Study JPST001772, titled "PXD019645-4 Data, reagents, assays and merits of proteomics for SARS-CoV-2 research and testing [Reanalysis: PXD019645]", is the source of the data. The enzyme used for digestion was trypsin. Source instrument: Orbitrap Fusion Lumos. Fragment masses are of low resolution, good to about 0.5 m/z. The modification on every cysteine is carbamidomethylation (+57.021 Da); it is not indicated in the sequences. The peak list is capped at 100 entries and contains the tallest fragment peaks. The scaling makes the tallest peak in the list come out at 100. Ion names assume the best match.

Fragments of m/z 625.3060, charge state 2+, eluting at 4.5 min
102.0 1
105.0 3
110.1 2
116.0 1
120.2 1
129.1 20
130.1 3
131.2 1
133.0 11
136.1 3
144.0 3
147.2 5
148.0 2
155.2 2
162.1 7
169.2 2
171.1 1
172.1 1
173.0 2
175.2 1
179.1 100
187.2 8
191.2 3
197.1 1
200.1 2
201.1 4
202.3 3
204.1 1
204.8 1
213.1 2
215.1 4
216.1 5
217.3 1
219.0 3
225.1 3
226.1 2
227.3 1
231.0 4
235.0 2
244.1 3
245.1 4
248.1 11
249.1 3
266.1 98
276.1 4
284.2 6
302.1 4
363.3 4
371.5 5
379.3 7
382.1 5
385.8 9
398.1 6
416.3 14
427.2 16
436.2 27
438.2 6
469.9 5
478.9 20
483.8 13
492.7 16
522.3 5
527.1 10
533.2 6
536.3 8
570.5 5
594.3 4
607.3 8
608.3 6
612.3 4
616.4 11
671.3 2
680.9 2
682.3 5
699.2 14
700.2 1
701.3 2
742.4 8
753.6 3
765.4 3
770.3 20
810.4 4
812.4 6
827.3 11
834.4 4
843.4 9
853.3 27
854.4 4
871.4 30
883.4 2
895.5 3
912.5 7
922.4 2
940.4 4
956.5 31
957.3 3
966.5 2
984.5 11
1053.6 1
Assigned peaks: [(179.1, "y1 +C"), (266.1, "y2 +S"), (379.3, "y3 +L"), (834.4, "y8"), (416.3, "b3 +KMR"), (770.3, "b7"), (385.8, "b7(2+)"), (871.4, "b8 +T"), (436.2, "b8(2+)"), (984.5, "b9 +L"), (492.7, "b9(2+)"), (536.3, "b10(2+) +S"), (248.1, "y2-18"), (533.2, "y5-18"), (682.3, "b6-17"), (853.3, "b8-18"), (742.4, "a7"), (956.5, "a9"), (616.4, "precursor-18(2+)")]
Best match: KMRPGEATLSC
Chance of being right: 0.99
Mods: only the fixed ones
Molecular formula: C50H88N16O17S2
Calculated mass: 1248.5955 Da
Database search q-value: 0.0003
Residues whose order the peaks leave open: K1-R3, P4-A7